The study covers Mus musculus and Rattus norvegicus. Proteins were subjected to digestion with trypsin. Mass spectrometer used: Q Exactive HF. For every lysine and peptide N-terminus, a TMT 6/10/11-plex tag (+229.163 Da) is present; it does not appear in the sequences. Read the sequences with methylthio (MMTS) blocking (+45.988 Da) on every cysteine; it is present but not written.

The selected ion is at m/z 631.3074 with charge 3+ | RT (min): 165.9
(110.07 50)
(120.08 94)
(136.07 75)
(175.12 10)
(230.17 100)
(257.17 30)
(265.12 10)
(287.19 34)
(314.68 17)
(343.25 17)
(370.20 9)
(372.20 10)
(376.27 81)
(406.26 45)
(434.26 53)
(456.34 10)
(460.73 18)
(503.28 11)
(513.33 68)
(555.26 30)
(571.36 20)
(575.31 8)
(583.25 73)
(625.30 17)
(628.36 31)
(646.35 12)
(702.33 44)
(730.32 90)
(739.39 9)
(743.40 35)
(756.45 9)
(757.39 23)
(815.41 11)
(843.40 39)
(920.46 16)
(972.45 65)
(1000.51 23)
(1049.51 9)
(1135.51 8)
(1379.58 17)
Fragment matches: 230.17 tag ion; 120.08 F immonium; 730.32 b4; 376.27 y1; 136.07 Y immonium; 583.25 b3; 513.33 y2; 972.45 b6; 434.26 b2; 110.07 H immonium; 406.26 a2; 702.33 a4; 843.40 b5; 287.19 b1; 628.36 y3; 555.26 a3; 257.17 y2^2+; 757.39 y4; 460.73 y5^2+; 1379.58 b9; 314.68 y3^2+; 625.30 prec-H2O^3+; 920.46 y5; 815.41 a5; 1049.51 y6; 370.20 y4-H2O^2+; 739.39 y4-H2O; 1135.51 b7
Putative peptide: GFCFLEYEDHK (prob. 0.99)
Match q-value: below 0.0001 | Order taken from the database: none
Probable second peptide in the scan: ILDQGEDFPASELAR [z=3] - 175.12 y1; 456.34 b2; 571.36 b3; 575.31 y5; 646.35 y6; 743.40 y7; 756.45 b5; 1000.51 b7